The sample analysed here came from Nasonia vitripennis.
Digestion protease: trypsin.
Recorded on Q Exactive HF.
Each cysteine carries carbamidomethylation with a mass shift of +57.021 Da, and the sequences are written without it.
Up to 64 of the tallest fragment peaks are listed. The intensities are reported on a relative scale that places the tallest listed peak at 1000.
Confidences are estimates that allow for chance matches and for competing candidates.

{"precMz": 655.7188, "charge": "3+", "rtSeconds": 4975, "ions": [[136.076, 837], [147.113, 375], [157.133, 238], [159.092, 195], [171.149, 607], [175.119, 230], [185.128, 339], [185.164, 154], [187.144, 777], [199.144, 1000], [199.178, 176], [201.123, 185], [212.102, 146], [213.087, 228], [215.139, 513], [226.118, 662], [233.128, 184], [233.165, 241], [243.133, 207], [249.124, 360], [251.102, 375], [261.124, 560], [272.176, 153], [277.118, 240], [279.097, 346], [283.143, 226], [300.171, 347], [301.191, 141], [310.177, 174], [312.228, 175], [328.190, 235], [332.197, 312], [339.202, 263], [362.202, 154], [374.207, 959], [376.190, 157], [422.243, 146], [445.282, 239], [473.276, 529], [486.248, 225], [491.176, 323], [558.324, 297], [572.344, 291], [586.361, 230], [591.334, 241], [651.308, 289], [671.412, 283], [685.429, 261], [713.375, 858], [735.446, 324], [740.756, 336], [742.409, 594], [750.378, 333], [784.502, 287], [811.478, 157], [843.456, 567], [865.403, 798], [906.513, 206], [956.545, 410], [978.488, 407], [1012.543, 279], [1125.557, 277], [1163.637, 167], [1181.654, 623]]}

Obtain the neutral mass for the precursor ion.
(m/z − 1.00728) × 3 = 1964.135 Da.

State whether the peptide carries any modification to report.
No, none.

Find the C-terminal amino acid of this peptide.
It is lysine (K).

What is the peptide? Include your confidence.
- VVLPYLVPQLTSPPVNTK - 99%

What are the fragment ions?
imm(Y) (136.076), y_1+ (147.113), a_2+ (171.149), b_2+ (199.144), b_3+ (312.228), y_6++ (328.190), internal-PQL (339.202), y_3+ (362.202), internal-LPY (374.207), internal-VLPY (473.276), y_5+ (558.324), b_5+ (572.344), y_11++ (591.334), b_6+ (685.429), y_7+ (742.409), b_7+ (784.502), y_8+ (843.456), y_9+ (956.545), y_11-H2O+ (1163.637), y_11+ (1181.654)
Further peaks fit a co-eluting peptide: LAFLDVEAFER, 2+, precursor 655.34. Ions: y_1+ (175.119), b_2+ (185.128), b_3+ (332.197), b_4+ (445.282), y_5+ (651.308), y_6+ (750.378), y_7+ (865.403), y_8+ (978.488), y_9+ (1125.557)